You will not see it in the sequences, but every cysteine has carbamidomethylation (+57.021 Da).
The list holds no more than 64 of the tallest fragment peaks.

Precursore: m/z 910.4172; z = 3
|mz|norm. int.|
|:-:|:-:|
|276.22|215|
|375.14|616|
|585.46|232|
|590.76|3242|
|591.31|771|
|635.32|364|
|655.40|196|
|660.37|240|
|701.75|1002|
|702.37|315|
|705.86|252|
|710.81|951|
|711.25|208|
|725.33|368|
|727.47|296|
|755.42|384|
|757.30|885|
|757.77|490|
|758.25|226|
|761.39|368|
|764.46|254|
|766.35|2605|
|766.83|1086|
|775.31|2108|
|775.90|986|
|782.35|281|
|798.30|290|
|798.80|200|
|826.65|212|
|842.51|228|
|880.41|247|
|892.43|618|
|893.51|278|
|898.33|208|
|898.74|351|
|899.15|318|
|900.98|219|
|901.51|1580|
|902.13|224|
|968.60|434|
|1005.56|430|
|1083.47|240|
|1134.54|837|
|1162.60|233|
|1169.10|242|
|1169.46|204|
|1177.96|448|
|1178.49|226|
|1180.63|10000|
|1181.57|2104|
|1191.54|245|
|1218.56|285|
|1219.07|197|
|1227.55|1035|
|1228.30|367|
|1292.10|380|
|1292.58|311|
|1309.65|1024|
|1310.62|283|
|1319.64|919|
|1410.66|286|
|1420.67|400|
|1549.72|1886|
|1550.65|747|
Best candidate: KLQLDEDYEGQTEPDGEM[Oxidation]FLVEK
Match confidence: 0.99
Monoisotopic mass: 2728.2426 Da
Matched intensity: 74%
Cleavages seen: 14 of 22
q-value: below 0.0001
Measured neutral mass: 2728.230 Da
Order not fixed by the main ion series: K1-E6, G16-E17, F19-L20, E22-K23
Fragment ions:
276.22	y2
375.14	y3
590.76	y10(2+)
635.32	y5
660.37	b11(2+)
701.75	b12-H2O(2+)
705.86	y12(2+)
710.81	b12(2+)
727.47	b6
764.46	y6-H2O
766.35	b13-H2O(2+)
775.31	b13(2+)
782.35	y6
798.30	y14(2+)
842.51	b7
900.98	b16-H2O(2+)
968.60	y8
1005.56	b8
1083.47	y9
1134.54	b9
1162.60	y10-H2O
1169.10	b20-H2O(2+)
1177.96	b20(2+)
1180.63	y10
1181.57	y10 M+1
1191.54	b10
1218.56	b21-H2O(2+)
1227.55	b21(2+)
1309.65	y11
1310.62	y11 M+1
1319.64	b11
1410.66	y12
1420.67	b12
1549.72	b13
1550.65	b13 M+1

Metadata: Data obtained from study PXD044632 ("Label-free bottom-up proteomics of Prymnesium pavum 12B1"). Sample species: Prymnesium parvum. Conditions of this sample: strain: 12B1; material: lyophilized cell pellet; extract: tryptic peptides (urea/SDS lysate). The peptides come from proteins digested with trypsin. The spectra come from Orbitrap Fusion, and fragmentation was by CID. The fragment scans are low resolution (about ±0.5 m/z).